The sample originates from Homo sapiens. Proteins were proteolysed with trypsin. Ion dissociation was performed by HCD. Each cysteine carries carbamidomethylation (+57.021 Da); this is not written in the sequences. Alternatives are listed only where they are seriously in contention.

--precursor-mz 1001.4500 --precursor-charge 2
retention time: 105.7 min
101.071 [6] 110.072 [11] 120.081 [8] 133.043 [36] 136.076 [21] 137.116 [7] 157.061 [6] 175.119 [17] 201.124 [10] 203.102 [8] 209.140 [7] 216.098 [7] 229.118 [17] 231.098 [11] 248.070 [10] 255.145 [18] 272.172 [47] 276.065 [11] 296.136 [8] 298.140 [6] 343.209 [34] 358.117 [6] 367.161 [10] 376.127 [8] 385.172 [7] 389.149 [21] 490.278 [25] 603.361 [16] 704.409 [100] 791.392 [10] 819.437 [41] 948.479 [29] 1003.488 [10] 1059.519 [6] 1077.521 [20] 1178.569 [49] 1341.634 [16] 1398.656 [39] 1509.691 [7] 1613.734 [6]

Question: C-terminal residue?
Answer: Arginine, R.

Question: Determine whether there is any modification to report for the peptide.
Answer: Modified: yes (deamidation on N11).

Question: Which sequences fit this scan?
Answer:
1. LDCSQGYTEEN(+0.98)TIFAPR, probability 99%

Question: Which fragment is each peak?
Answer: y1 = 175.12 | y2 = 272.17 | y3 = 343.21 | y4 = 490.28 | y5 = 603.36 | y6 = 704.41 | y7 = 819.44 | y8 = 948.48 | y9 = 1077.52 | y10 = 1178.57 | y11 = 1341.63 | y12 = 1398.66 | y14 = 1613.73 | b2 = 229.12 | b3 = 389.15 | y2-NH3 = 255.15 | y9-H2O = 1059.52 | y13-NH3 = 1509.69 | a2 = 201.12 | TE-CO internal = 203.10 | SQ internal = 216.10 | TE internal = 231.10 | CS internal = 248.07 | DC internal = 276.07 | CSQ-H2O internal = 358.12 | CSQ internal = 376.13 | imm. Q = 101.07 | imm. F = 120.08 | imm. C(cam) = 133.04 | imm. Y = 136.08

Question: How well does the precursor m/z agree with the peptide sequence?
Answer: The m/z calculates to 1001.4466, so the error is +3.4 ppm.

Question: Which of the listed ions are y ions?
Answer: y1, y2, y3, y4, y5, y6, y7, y8, y9, y10, y11, y12 and y14.